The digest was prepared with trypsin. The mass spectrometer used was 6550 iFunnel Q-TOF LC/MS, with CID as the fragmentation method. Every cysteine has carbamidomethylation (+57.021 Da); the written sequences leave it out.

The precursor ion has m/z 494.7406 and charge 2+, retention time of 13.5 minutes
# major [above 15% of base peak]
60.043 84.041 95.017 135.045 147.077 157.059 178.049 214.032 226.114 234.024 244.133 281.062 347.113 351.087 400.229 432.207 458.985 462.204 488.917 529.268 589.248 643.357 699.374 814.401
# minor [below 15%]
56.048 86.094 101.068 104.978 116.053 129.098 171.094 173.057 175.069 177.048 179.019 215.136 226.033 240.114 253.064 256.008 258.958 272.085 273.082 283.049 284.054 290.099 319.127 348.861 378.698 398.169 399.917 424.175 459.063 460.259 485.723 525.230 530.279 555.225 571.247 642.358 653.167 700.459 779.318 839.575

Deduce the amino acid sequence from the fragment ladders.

Precursor m/z = 494.7406, charge = 2+, neutral mass = 987.467 Da.

The y series is read from the C-terminus and starts from water plus a proton (19.018):
y? 400.229: +381.211 = an unread stretch
y? 529.268: +129.039 = E
y? 642.358: +113.090 = L/I
y? 699.374: +57.016 = G
y? 814.401: +115.027 = D
From the last y ion up to MH+: 174.07 = maybe S + S

The b-ion series, read from the N-terminus, with a start of 1.007 (one proton):
b2 175.069: +174.062 = maybe S + S
b3 290.099: +115.030 = D
b? 589.248: +299.149 = a mass that would fit L/I + W
From: last b ion; to: whole peptide (MH+ - H2O); difference: 381.22 = an unread stretch

That gives [174.062]DGLE[381.211]; these steps do not settle the rest. Leu and Ile weigh the same, so both are written L.

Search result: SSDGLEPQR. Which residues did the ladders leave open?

Gap 174.062 -> SS (174.064)
Gap 381.211 -> PQR (381.212)
Peptide mass: 987.462 Da (calculated).

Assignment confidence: very high, 99%
Peak identities: {"400.23": "y3", "147.08": "a2", "529.27": "y4", "157.06": "b2-18", "814.40": "y7", "60.04": "a1", "589.25": "b6", "699.37": "y6", "175.07": "b2", "571.25": "b6-18", "642.36": "y5", "86.09": "immonium L/I", "272.09": "b3-18", "290.10": "b3"}